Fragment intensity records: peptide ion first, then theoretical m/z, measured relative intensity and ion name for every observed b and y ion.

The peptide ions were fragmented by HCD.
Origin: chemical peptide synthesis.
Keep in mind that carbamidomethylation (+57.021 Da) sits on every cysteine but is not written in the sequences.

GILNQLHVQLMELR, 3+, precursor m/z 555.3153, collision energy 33
171.113 <29> [b2]
175.119 <16> [y1]
284.197 <5> [b3]
288.203 <28> [y2]
417.246 <10> [y3]
513.282 <35> [y8^2]
548.286 <15> [y4]
569.824 <17> [y9^2]
633.853 <7> [y10^2]
661.370 <16> [y5]
690.874 <70> [y11^2]
747.417 <100> [y12^2]
776.441 <4> [b7]
789.429 <38> [y6]
888.497 <41> [y7]
1025.556 <40> [y8]
1138.640 <12> [y9]
1266.699 <4> [y10]

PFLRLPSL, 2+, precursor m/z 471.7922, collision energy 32
132.102 <12> [y1]
219.134 <3> [y2]
245.128 <14> [b2]
257.660 <3> [b4^2]
314.202 <4> [b5^2]
316.187 <12> [y3]
358.213 <2> [b3]
362.729 <4> [b6^2]
406.245 <4> [b7^2]
429.271 <2> [y4]
514.314 <11> [b4]
585.372 <17> [y5]
627.398 <14> [b5]
698.456 <69> [y6]
811.482 <8> [b7]
845.524 <100> [y7]

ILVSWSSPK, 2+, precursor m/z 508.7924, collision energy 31
147.113 <12> [y1]
227.175 <45> [b2]
244.166 <23> [y2]
331.198 <7> [y3]
395.708 <1> [y7^2]
418.230 <7> [y4]
604.309 <14> [y5]
691.341 <48> [y6]
773.419 <4> [b7]
790.409 <100> [y7]
903.493 <26> [y8]

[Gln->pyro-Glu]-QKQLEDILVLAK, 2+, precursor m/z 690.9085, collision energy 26
147.113 <43> [y1]
218.150 <84> [y2]
240.134 <91> [b2]
331.234 <100> [y3]
368.193 <56> [b3]
430.302 <42> [y4]
476.261 <5> [b8^2]
481.277 <57> [b4]
525.795 <9> [b9^2]
543.386 <36> [y5]
571.345 <13> [y10^2]
582.337 <9> [b10^2]
610.320 <32> [b5]
617.856 <1> [b11^2]
635.392 <2> [y11^2]
656.471 <30> [y6]
725.346 <20> [b6]
771.497 <65> [y7]
838.430 <13> [b7]
900.540 <76> [y8]
951.515 <17> [b8]
1013.624 <54> [y9]
1050.583 <27> [b9]
1141.683 <23> [y10]
1163.667 <13> [b10]
1234.704 <7> [b11]

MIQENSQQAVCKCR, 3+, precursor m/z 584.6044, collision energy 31
175.119 <4> [y1]
245.132 <17> [b2]
312.141 <3> [y4^2]
335.150 <8> [y2]
361.675 <2> [y5^2]
373.190 <6> [b3]
397.194 <3> [y6^2]
461.223 <3> [y7^2]
463.245 <5> [y3]
502.233 <1> [b4]
525.253 <5> [y8^2]
568.769 <17> [y9^2]
623.275 <23> [y4]
625.790 <28> [y10^2]
690.311 <49> [y11^2]
722.344 <13> [y5]
754.341 <100> [y12^2]
793.381 <20> [y6]
810.883 <20> [y13^2]
921.439 <13> [y7]
1049.498 <4> [y8]
1136.530 <5> [y9]
1250.573 <4> [y10]
1379.615 <1> [y11]

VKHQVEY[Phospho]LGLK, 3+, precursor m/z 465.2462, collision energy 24
147.113 <31> [y1]
228.171 <6> [b2]
247.148 <9> [b4^2]
260.197 <6> [y2]
296.682 <21> [b5^2]
317.218 <12> [y3]
361.203 <14> [b6^2]
365.230 <6> [b3]
401.691 <9> [y6^2]
430.302 <15> [y4]
451.225 <13> [y7^2]
482.718 <17> [b7^2]
493.288 <11> [b4]
539.260 <13> [b8^2]
567.771 <38> [b9^2]
583.784 <66> [y9^2]
592.357 <6> [b5]
624.313 <15> [b10^2]
647.831 <100> [y10^2]
673.332 <33> [y5]
802.375 <35> [y6]
901.443 <8> [y7]
1134.534 <9> [b9]

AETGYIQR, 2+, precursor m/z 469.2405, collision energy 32
175.119 <21> [y1]
201.087 <38> [b2]
302.135 <3> [b3]
303.178 <20> [y2]
416.262 <33> [y3]
579.325 <22> [y4]
636.346 <58> [y5]
737.394 <100> [y6]
866.437 <3> [y7]